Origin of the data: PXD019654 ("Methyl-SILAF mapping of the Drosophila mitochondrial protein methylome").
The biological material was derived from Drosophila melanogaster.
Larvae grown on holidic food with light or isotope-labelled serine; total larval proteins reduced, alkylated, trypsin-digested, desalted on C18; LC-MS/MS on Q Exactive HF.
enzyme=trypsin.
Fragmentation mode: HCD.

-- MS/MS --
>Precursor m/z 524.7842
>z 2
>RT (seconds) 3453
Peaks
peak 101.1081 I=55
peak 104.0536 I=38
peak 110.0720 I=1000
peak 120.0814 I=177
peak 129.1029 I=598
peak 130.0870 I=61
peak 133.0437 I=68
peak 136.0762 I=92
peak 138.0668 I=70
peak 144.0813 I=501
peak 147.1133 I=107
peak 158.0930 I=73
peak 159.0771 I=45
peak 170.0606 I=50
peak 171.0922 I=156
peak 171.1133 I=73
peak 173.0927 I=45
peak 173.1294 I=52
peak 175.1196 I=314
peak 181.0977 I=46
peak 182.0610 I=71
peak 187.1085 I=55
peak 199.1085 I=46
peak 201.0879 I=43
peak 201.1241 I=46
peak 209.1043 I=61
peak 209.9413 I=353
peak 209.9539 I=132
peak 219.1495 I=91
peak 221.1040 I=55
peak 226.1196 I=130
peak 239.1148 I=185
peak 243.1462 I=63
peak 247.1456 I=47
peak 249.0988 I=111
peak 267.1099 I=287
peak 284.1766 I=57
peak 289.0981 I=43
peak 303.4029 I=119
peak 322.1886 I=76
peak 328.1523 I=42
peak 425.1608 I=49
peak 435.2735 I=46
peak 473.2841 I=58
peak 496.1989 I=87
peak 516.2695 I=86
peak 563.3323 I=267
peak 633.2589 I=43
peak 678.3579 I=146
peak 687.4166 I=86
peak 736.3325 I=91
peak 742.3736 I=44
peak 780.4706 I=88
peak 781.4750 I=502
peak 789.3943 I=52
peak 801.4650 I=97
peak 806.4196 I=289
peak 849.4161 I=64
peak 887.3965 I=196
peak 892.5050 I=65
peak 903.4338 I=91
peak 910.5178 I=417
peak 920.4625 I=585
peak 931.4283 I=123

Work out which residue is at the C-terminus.
R, arginine.

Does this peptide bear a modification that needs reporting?
None to report.

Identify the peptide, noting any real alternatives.
KNQDQLFR
Match probability: 99%
Close rivals: none found

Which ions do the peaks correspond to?
y7 at 920.4625, y1 at 175.1196, y6 at 806.4196, y4 at 563.3323, imm F at 120.0814, y5 at 678.3579, b2-17 at 226.1196, y7-17 at 903.4338, precursor-17^2 at 516.2695, y2 at 322.1886, y1-17 at 158.0930, b2 at 243.1462, a1 at 101.1081, y6-17 at 789.3943, y3 at 435.2735

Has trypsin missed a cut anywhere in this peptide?
1 (after K1).

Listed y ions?
y1, y2, y3, y4, y5, y6 and y7.